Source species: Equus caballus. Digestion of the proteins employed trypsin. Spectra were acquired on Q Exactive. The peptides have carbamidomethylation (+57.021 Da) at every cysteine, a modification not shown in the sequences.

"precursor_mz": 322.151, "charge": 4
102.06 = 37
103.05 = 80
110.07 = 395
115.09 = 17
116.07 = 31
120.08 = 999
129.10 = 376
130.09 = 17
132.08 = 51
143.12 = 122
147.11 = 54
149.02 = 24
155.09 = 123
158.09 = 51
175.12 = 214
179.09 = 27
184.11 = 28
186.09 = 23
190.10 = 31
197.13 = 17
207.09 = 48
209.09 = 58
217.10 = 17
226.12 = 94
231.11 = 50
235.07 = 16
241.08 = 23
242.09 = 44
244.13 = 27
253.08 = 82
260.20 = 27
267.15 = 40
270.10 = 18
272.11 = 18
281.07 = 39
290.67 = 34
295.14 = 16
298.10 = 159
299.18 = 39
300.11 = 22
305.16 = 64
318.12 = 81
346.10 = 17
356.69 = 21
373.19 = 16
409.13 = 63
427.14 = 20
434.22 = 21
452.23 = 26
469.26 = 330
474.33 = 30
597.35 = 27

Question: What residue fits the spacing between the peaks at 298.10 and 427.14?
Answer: A gap of 129.04 fits glutamate (E), residue mass 129.04.

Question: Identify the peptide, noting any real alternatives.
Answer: HCEFDKFFR 99%

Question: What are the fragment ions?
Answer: 120.08 -> immonium F, 110.07 -> immonium H, 469.26 -> y3+, 175.12 -> y1+, 298.10 -> b2+, 305.16 -> y2-NH3+, 409.13 -> b3-H2O+, 158.09 -> y1-NH3+, 267.15 -> int(FF-CO), 299.18 -> y4++, 102.06 -> immonium E, 290.67 -> y4-NH3++, 244.13 -> int(DK), 597.35 -> y4+, 452.23 -> y3-NH3+, 356.69 -> y5++, 427.14 -> b3+, 270.10 -> a2+, 295.14 -> int(FF)

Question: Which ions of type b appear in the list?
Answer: b2 and b3.

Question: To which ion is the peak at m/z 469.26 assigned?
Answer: The ion y3+ gives the peak at m/z 469.26; it corresponds to the last 3 residues (FFR), charge 1+.

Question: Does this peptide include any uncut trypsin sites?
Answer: Missed sites: 1, after K6.